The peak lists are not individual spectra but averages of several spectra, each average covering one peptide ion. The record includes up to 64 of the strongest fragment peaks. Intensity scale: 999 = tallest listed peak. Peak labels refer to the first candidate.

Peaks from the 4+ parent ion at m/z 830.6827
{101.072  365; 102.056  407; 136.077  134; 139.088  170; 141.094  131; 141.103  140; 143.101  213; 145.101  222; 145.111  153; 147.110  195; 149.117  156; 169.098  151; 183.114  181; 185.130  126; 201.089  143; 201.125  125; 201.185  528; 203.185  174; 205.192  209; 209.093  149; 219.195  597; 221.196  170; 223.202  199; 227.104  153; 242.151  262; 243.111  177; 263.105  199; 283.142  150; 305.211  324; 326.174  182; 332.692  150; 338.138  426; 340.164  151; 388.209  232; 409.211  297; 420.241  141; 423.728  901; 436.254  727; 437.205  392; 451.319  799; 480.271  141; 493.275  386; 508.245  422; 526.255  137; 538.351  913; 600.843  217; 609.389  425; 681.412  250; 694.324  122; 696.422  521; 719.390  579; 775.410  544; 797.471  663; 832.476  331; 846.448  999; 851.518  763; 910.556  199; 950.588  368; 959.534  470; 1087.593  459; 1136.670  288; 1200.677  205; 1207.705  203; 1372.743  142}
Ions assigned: y1 451.319; y2 538.351; y3 609.389; y4 696.422; y5 797.471; y6 910.556; y10 1372.743; b1 436.254; b2 493.275; b5 775.410; b6 846.448; b7 959.534; b8 1087.593; b9 1200.677; int(PGQ) 283.142; int(GPGQ) 340.164; Imm-Q 101.072; Imm-E 102.056; intact tag 305.211
Shortlist:
1. [iTRAQ8plex]-MGPGQALQLFDGSNQVFDAEITSASK[iTRAQ8plex] (0.99)
PTMs: an iTRAQ 8-plex tag on the N-terminus and an iTRAQ 8-plex tag on K26
Theoretical neutral mass: 3318.7016 Da
Explained intensity: 43%
Cleavages seen: 14 of 25
Source protein: Ribosomal RNA small subunit methyltransferase E (rsmE, P0AGL7)
Protein positions: 34-59
Organism: Escherichia coli
Order taken from the database: P3-Q5, F10-V16, F17-E20

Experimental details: Sample source (organism): Escherichia coli. The method of fragmentation was HCD.